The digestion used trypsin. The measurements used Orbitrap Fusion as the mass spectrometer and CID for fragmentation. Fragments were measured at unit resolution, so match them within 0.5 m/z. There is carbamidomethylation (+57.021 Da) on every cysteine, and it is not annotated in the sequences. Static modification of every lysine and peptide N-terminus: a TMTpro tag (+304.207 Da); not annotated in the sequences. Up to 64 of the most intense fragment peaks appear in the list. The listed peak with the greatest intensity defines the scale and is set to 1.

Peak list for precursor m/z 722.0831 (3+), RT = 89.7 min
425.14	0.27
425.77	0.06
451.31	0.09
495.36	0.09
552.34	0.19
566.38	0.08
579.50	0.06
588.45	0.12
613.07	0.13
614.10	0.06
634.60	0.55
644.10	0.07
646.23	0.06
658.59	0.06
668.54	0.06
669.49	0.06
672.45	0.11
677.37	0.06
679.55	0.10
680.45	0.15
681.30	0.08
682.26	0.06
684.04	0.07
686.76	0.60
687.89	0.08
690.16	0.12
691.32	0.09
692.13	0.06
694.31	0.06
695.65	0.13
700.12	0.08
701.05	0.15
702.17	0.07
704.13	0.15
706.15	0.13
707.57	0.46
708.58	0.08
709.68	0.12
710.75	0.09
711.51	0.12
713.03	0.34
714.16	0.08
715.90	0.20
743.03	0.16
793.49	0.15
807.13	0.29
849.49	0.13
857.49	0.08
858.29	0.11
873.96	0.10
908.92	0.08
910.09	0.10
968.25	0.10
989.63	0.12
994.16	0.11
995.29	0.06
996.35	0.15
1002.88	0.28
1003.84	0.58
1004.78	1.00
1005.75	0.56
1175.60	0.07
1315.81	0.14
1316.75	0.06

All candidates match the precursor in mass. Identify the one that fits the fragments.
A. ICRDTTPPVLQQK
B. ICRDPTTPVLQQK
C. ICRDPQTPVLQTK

Answer: C
Totals of matched b and y ions: 12 for A, 12 for B and 18 for C.

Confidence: high
Identified fragments:
451.31,y1
552.34,y2
680.45,y3
793.49,y4
989.63,y6
495.36,y6++
1315.81,y9
658.59,y9++
715.90,y10++
873.96,y12++
849.49,b4
1175.60,b7
588.45,b7++
686.76,b9++
743.03,b10++
807.13,b11++
857.49,b12++
579.50,b7-H2O++
677.37,b9-H2O++
681.30,y3 13C
1316.75,y9 13C